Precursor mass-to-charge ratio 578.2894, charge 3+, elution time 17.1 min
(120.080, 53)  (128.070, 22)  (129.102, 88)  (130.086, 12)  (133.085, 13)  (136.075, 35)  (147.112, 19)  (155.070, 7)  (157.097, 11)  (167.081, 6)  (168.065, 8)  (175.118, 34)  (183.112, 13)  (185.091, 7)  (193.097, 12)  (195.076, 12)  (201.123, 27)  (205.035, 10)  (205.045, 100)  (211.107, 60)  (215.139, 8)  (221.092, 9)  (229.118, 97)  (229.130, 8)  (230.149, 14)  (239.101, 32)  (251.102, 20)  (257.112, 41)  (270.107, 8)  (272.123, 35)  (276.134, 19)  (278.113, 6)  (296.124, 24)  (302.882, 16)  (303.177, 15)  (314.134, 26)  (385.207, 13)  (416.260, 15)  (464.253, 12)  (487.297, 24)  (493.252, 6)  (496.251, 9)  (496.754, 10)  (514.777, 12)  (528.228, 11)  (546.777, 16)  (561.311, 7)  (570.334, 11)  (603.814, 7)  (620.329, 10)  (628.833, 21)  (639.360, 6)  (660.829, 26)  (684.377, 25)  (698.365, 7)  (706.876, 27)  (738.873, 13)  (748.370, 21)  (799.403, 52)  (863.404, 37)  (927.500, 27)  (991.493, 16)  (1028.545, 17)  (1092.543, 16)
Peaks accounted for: 175.118 is y1; 303.177 is y2; 416.260 is y3; 487.297 is y4; 748.370 is y6; 863.404 is y7; 991.493 is y8; 496.251 is y8++; 1092.543 is y9; 546.777 is y9++; 660.829 is y11++; 738.873 is y13++; 257.112 is b2; 314.134 is b3; 528.228 is b5; 570.334 is y5-CH4SO; 684.377 is y6-CH4SO; 799.403 is y7-CH4SO; 927.500 is y8-CH4SO; 464.253 is y8-CH4SO++; 1028.545 is y9-CH4SO; 514.777 is y9-CH4SO++; 628.833 is y11-CH4SO++; 706.876 is y13-CH4SO++; 239.101 is b2-H2O; 296.124 is b3-H2O; 128.070 is a1; 229.118 is a2; 272.123 is int(GVD); 385.207 is int(GVDL); 496.754 is y8++ isotope
Suggested sequence: (+26.02)-ETGVDLTKDNM(+15.99)ALQR
Confidence in the match: 85%
Modifications: an acetaldehyde adduct on the N-terminus and oxidation on M11; Monoisotopic mass: 1731.8461 Da; Error: +0.1 ppm; Intensity explained: 54%; Bond coverage: 12 of 14; Precursor neutral mass: 1731.846 Da; Order not fixed by the main ion series: E1-T2, N10-M11

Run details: Organism: Mus musculus. Sample details: treatment: anti-DBT antibody pull-down. Enzyme: trypsin. Instrument: Q Exactive; fragmentation: HCD.